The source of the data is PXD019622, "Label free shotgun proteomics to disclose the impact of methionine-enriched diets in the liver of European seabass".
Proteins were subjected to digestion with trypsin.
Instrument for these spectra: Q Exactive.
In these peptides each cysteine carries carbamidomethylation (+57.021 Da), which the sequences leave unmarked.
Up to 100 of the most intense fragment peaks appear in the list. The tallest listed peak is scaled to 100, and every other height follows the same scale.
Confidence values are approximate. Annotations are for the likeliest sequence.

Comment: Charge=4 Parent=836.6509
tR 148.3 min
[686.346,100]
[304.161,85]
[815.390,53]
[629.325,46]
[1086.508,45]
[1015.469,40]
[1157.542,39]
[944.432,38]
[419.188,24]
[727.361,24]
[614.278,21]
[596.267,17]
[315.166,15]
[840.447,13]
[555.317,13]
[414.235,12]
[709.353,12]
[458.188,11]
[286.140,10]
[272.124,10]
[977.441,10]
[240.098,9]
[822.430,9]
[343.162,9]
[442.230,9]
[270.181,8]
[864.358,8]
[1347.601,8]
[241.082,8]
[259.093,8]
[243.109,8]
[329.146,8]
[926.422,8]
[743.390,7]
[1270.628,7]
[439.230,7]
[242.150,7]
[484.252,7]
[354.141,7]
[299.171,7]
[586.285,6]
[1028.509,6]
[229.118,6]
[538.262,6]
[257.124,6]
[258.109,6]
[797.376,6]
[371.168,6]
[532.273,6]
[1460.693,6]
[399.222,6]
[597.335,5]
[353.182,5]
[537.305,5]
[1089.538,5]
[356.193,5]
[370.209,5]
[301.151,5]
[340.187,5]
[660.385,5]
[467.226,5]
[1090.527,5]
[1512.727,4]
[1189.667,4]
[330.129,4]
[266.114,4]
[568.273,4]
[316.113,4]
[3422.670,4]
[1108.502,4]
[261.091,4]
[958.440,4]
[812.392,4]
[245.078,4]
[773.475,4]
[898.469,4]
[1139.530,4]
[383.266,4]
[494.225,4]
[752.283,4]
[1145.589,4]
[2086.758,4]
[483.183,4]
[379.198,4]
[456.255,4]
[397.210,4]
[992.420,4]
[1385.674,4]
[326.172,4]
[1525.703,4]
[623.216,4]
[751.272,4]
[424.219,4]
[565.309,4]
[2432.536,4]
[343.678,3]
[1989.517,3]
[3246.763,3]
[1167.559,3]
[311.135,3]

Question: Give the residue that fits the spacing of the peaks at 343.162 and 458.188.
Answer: The separation is 115.026, consistent with aspartate (D) at residue mass 115.027.

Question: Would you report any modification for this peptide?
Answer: Nope.

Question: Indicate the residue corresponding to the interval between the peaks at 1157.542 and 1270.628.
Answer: The distance between the peaks is 113.086, which fits the residue mass of leucine or isoleucine (L/I), 113.084.

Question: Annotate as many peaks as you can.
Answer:
304.161: y2
419.188: y3
532.273: y4
629.325: y5
315.166: y5++
686.346: y6
343.678: y6++
815.390: y7
944.432: y8
1015.469: y9
1086.508: y10
1157.542: y11
1270.628: y12
1512.727: y14
286.140: b3
343.162: b4
458.188: b5
614.278: b7
727.361: b8
840.447: b9
1028.509: b11
797.376: y7-H2O
926.422: y8-H2O
1139.530: y11-H2O
596.267: b7-H2O
709.353: b8-H2O
822.430: b9-H2O
586.285: a7
229.118: int(DL)
240.098: int(EQ-H2O)
241.082: int(EE-H2O)
242.150: int(QL)
243.109: int(QN)
245.078: int(DE)
257.124: int(QQ)
258.109: int(EQ)
259.093: int(EE)
261.091: int(ME)
270.181: int(GVI)
272.124: int(DGV)
299.171: int(NLA)
316.113: int(EEG)
326.172: int(PLD)
329.146: int(GDGV)
330.129: int(AEE)
356.193: int(QNL)
370.209: int(QLQ)
371.168: int(QQN)
383.266: int(GVII)
397.210: int(EGPL)
484.252: int(LQQN)

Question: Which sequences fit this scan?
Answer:
1. GDLGDGVIIGMSSMEQLQQNLAAAEEGPLDER, 0.99

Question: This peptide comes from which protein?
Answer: Aldo-keto reductase family 7, member A3 (aflatoxin aldehyde reductase) (akr7a3, A0A8P4GHN6), residues 306 to 337.

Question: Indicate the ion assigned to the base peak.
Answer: The signal at m/z 686.346 corresponds to y6, namely the last 6 residues (GPLDER), charge 1+.

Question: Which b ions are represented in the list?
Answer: b3, b4, b5, b7, b8, b9 and b11.

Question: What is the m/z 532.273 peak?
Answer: The ion observed at m/z 532.273 is y4. It represents the last 4 residues (LDER), charge 1+.